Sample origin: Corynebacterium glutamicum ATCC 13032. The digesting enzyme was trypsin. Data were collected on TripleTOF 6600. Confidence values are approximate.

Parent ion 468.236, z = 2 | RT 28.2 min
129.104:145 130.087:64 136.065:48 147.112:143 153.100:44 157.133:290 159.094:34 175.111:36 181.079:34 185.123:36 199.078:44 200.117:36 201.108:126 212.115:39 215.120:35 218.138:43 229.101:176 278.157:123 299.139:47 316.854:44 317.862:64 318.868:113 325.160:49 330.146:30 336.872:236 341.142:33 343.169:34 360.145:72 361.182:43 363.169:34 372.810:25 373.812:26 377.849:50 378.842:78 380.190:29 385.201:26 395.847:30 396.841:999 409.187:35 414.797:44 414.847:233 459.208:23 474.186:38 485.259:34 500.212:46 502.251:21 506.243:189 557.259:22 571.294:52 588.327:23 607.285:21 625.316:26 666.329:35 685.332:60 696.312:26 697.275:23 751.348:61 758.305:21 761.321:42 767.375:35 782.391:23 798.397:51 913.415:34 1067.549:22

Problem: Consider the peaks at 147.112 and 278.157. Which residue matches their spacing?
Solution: A residue mass of 131.040, that of methionine (M), matches the observed gap of 131.045.

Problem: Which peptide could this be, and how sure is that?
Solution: ALSGTPMMK - secure

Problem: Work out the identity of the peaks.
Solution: 147.11 is y1 | 278.16 is y2 | 409.19 is y3 | 506.24 is y4 | 607.29 is y5 | 751.35 is y7 | 130.09 is y1-NH3 | 157.13 is a2

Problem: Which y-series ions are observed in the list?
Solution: y1, y2, y3, y4, y5 and y7.